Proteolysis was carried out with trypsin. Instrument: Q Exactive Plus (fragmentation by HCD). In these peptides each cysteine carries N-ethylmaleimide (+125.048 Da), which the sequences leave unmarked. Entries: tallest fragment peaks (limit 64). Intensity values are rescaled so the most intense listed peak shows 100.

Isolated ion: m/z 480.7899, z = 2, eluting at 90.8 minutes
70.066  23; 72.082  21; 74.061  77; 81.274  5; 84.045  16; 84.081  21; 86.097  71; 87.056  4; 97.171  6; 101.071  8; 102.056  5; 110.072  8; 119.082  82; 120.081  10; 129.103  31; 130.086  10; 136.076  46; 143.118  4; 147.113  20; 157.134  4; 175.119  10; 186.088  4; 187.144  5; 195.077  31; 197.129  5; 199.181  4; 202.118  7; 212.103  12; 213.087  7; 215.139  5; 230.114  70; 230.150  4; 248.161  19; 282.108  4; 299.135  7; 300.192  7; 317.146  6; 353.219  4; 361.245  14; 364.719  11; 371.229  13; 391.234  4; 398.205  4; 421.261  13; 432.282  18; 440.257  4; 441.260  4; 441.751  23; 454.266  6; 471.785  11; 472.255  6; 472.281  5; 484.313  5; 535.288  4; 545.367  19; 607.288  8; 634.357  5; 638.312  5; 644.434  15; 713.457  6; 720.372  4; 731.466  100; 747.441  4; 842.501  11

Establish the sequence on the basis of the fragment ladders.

The precursor has m/z 480.7899 and charge 2+, which gives a neutral mass of 959.565 Da.

y series, read from the C-terminus, starting from water plus a proton (19.018):
y1 147.113: +128.095 = K
y2 248.161: +101.048 = T
y3 361.245: +113.084 = L/I
y4 432.282: +71.037 = A
y5 545.367: +113.085 = L/I
y6 644.434: +99.067 = V
y7 731.466: +87.032 = S
Last y -> MH+ (whole peptide): 229.11 = a gap that fits Q + T (order open)

Stepping through the b ions from the N-terminus, beginning from a proton (1.007):
b2 230.114: +229.107 = a gap that fits Q + T (order open)
b3 317.146: +87.032 = S

Result: {229.107}SVLALTK, incomplete where a mass is shown. Each L may be isoleucine.

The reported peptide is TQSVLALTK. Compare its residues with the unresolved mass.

Gap 229.107 -> TQ (229.106)
The whole peptide comes to 959.565 Da, against 959.565 measured.

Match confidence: almost certain, 99%
Peaks accounted for:
- 147.11: y1
- 248.16: y2
- 361.25: y3
- 432.28: y4
- 545.37: y5
- 644.43: y6
- 731.47: y7
- 230.11: b2
- 317.15: b3
- 129.10: y1-H2O
- 130.09: y1-NH3
- 230.15: y2-H2O
- 713.46: y7-H2O
- 842.50: y8-NH3
- 421.26: y8-H2O^2+
- 212.10: b2-H2O
- 213.09: b2-NH3
- 299.14: b3-H2O
- 398.21: b4-H2O
- 74.06: a1
- 202.12: a2
- 471.79: precursor-H2O^2+
- 472.28: precursor-NH3^2+
- 187.14: int LT-CO
- 197.13: int LT-H2O
- 215.14: int LT
- 300.19: int SVL
- 371.23: int SVLA
- 72.08: imm(V)
- 84.05: imm(Q-NH3)
- 84.08: imm(K-NH3)
- 86.10: imm(L/I)
- 101.07: imm(Q)